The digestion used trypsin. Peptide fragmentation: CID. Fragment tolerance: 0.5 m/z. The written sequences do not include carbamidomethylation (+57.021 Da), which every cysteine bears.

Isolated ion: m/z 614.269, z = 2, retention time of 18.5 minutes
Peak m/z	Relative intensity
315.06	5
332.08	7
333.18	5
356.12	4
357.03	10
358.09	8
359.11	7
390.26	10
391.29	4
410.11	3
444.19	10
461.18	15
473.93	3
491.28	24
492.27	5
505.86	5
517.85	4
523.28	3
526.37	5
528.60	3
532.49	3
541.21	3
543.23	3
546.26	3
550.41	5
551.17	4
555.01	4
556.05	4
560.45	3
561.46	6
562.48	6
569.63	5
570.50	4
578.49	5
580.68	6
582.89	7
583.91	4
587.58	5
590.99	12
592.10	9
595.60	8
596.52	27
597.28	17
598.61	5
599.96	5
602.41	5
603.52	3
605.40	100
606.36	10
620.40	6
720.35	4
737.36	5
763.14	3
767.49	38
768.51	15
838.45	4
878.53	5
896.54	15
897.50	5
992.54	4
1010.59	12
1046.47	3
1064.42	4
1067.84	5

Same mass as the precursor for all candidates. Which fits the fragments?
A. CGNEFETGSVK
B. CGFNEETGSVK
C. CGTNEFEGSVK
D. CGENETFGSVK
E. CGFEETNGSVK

The peptide is CGNEFETGSVK (A). b and y ions matched in the spectrum: 13 for A, 9 for B, 7 for C, 8 for D and 7 for E.

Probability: 99%
Ion assignments:
parent-H2O++: 605.40
y7+: 767.49
y5+: 491.28
y7+ 13C: 768.51
b4+: 461.18
y8+: 896.54
y9+: 1010.59
b4-NH3+: 444.19
y4+: 390.26
b3+: 332.08
y6+: 620.40
b3-NH3+: 315.06
y6-H2O+: 602.41
b6+: 737.36
y8+ 13C: 897.50
y5+ 13C: 492.27
b7+: 838.45
y9-H2O+: 992.54
b10-NH3+: 1064.42
b6-NH3+: 720.35
y4+ 13C: 391.29